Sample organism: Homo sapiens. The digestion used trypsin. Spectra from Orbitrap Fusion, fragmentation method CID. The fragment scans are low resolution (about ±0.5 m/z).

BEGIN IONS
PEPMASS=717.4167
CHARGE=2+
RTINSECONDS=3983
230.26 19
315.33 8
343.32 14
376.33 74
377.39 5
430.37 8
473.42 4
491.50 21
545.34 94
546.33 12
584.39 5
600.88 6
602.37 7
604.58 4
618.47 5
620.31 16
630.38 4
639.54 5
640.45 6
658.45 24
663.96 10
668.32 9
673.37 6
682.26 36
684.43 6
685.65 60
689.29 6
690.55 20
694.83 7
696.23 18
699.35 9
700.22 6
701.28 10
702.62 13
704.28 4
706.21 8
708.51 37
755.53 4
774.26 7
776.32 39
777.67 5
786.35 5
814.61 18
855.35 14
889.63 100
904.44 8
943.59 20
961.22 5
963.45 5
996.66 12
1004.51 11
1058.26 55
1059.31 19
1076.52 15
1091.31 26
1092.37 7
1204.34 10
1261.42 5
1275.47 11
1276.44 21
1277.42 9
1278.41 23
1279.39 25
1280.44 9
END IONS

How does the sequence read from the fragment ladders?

Converting the precursor at m/z 717.4167 (2+) to neutral mass gives 1432.819 Da.

y series from the C-terminal end, starting value H2O + H+ (19.018):
y1 376.33: +357.31 = K(+229.16)
y2 491.50: +115.17 = D
y3 620.31: +128.81 = E
y? 776.32: +156.01 = perhaps R, or G + V (order unknown)
y? 889.63: +113.31 = L/I
y? 1004.51: +114.88 = D
The whole peptide (MH+) lies 429.32 above the last y ion, matching perhaps A + E, or L/I + S, or T + V, after taking off the terminal +229.16 (order unknown)

b ions in order from the N-terminus, measured from a proton (1.007):
b1 343.32: +342.31 = L/I with the terminal +229.16
b2 430.37: +87.05 = S
b3 545.34: +114.97 = D
b4 658.45: +113.11 = L/I
b? 814.61: +156.16 = perhaps R, or G + V (order unknown)
b? 943.59: +128.98 = E
MH+ - H2O - last b ion: 472.23 = perhaps D + K(+229.16) (order unknown)

That gives [+229.1629]-LSDL(156.16 Da)EDK[+229.1629]; these steps do not settle the rest. Any L could be I.

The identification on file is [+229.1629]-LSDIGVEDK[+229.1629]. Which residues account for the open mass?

GV weighs 156.090, for the gap of 156.16.
The whole peptide comes to 1432.818 Da, against 1432.819 measured.

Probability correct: 99%
Identified fragments: 315.33 is a1; 343.32 is b1; 376.33 is y1; 377.39 is y1 M+1; 430.37 is b2; 473.42 is y2-H2O; 491.50 is y2; 545.34 is b3; 546.33 is b3 M+1; 602.37 is y3-H2O; 620.31 is y3; 630.38 is a4; 640.45 is b4-H2O; 658.45 is b4; 708.51 is precursor-H2O^2; 776.32 is y5; 814.61 is b6; 889.63 is y6; 943.59 is b7; 1004.51 is y7